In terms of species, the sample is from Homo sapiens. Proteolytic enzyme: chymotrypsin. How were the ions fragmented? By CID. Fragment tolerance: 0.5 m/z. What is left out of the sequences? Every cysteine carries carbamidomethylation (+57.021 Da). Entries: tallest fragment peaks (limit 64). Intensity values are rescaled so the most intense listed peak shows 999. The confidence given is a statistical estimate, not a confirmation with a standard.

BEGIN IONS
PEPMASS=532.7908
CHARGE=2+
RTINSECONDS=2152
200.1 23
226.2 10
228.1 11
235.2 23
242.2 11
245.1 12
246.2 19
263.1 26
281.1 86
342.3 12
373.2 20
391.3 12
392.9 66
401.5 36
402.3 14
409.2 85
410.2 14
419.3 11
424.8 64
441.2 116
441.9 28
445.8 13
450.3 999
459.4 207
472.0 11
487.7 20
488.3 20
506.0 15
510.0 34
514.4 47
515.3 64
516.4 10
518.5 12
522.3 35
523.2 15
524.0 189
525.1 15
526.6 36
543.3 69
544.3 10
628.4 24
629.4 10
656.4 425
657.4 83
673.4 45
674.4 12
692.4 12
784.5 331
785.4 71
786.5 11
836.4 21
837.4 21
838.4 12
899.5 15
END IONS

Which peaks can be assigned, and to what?
281.1	y2
409.2	y3
522.3	y4
424.8	y7^2
373.2	b3
543.3	b5
656.4	b6
784.5	b7
450.3	b8^2
263.1	y2-18
441.2	b8-18^2
515.3	a5
628.4	a6
524.0	p-18^2
410.2	y3+i
523.2	y4+i
544.3	b5+i
657.4	b6+i
785.4	b7+i

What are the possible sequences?
SERGLLKDF - 99%

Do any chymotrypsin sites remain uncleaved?
missed=2; after L5 and L6.

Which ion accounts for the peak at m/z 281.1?
m/z 281.1, ion y2, the last 2 residues (DF), charge 1+.

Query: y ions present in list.
y2, y3, y4 and y7.